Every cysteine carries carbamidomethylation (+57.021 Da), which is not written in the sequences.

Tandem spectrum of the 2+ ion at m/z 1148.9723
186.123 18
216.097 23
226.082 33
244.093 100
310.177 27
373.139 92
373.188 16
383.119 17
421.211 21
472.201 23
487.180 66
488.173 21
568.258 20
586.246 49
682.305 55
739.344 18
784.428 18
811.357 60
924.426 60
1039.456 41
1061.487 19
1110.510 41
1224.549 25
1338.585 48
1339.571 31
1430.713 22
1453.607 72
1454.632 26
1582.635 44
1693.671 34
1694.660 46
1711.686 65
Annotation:
- 244.093: b2
- 373.139: b3
- 1453.607: y12
- 487.180: b4
- 1711.686: y14
- 811.357: y6
- 924.426: y7
- 682.305: y5
- 586.246: b5
- 1338.585: y11
- 1694.660: y14-NH3
- 1582.635: y13
- 1110.510: y9
- 1039.456: y8
- 1693.671: y14-H2O
- 226.082: b2-H2O
- 310.177: y2
- 1224.549: y10
- 472.201: internal EENV
- 216.097: a2
- 421.211: y3-H2O
- 568.258: y4
Proposed peptide: NEENVEEDNNADLENEEYK
Match probability: 0.99
Calculated monoisotopic mass: 2295.9251 Da
Error: +2.1 ppm
Cleavages seen: 15 of 18
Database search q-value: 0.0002
Neutral mass: 2295.930 Da

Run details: Biotin labelling (50 µM); streptavidin bead enrichment; SP3 tryptic digestion; nanoLC on HSS-T3 C18 with a 40-min gradient; Orbitrap Exploris 480 positive-mode DDA Top10; label-free quantification in MaxQuant; three technical replicates. Sample conditions: organism: Plasmodium falciparum; strain: NF54; extract: streptavidin pull-down of biotinylated proteins; method: nanoLC-MS/MS Orbitrap Exploris 480 DDA positive mode. The enzyme used for digestion was trypsin. Ions fragmented via HCD.